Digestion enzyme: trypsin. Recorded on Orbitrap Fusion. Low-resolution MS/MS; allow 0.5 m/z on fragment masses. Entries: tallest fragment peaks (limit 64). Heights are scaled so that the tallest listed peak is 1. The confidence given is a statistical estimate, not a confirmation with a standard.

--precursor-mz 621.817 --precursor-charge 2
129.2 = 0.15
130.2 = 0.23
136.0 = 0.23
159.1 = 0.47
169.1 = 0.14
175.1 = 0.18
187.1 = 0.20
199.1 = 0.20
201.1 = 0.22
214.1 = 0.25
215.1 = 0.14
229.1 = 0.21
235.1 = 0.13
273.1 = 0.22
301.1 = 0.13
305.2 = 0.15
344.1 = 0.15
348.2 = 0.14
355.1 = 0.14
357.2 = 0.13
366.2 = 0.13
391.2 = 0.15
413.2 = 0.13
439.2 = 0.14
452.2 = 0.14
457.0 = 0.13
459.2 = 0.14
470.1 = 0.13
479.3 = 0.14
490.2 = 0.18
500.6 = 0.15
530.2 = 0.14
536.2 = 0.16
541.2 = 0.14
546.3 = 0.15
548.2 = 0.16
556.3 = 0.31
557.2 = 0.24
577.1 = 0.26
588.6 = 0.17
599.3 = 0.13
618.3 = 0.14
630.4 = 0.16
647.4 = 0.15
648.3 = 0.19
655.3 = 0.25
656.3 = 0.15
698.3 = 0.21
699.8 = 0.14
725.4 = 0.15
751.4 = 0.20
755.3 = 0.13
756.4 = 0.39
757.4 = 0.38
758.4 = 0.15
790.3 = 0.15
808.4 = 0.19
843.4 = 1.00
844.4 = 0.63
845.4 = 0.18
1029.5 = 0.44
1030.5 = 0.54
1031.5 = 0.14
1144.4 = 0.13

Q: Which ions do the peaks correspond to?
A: 175.1 = y1+ | 556.3 = y4+ | 655.3 = y5+ | 756.4 = y6+ | 843.4 = y7+ | 1029.5 = y8+ | 214.1 = b2+ | 452.2 = y3-NH3+ | 470.1 = b4-NH3+ | 459.2 = a4+ | 159.1 = immonium W | 844.4 = y7+ iso1

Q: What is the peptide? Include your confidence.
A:
1. VNWSTVSFFR	0.99

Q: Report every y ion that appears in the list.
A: y1, y4, y5, y6, y7 and y8.